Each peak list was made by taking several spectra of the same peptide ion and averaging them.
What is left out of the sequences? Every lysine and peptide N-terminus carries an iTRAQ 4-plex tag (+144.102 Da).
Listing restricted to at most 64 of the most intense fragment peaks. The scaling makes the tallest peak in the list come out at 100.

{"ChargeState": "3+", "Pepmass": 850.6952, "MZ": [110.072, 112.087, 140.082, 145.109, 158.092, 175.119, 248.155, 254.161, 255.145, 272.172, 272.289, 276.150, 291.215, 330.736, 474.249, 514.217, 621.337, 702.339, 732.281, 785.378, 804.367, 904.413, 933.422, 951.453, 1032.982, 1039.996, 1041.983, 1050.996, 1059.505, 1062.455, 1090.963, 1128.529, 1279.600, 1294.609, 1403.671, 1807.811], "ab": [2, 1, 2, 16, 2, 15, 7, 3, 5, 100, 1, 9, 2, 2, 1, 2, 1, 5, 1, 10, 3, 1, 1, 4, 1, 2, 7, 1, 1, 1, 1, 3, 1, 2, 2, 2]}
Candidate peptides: {"MPTQSDEEKS(+79.97)PS(+79.97)PTAEDPR": 0.98}
Molecular formula: C93[13C]6H162N26[15N]2O44P2S | Backbone bonds with an ion: 7 of 18 | From protein: Metastasis-associated protein MTA3 (Mta3, Q924K8) | Residues whose order the peaks leave open: P2-T3, Q4-D6, K9-S12, P13-D17
Annotated peaks: 112.087 = imm(R-NH3), 145.109 = intact tag, 158.092 = y1-NH3, 175.119 = y1, 248.155 = a1, 254.161 = y2-H2O, 255.145 = y2-NH3, 272.172 = y2, 276.150 = b1, 474.249 = b3, 514.217 = internal PTAED, 702.339 = b10-H3PO4^2, 785.378 = y7, 804.367 = b6, 951.453 = y9-H3PO4, 1062.455 = b8, 1090.963 = b17-H3PO4^2, 1403.671 = b10-H3PO4

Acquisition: The material is from Mus musculus. For these spectra the fragmentation method was HCD.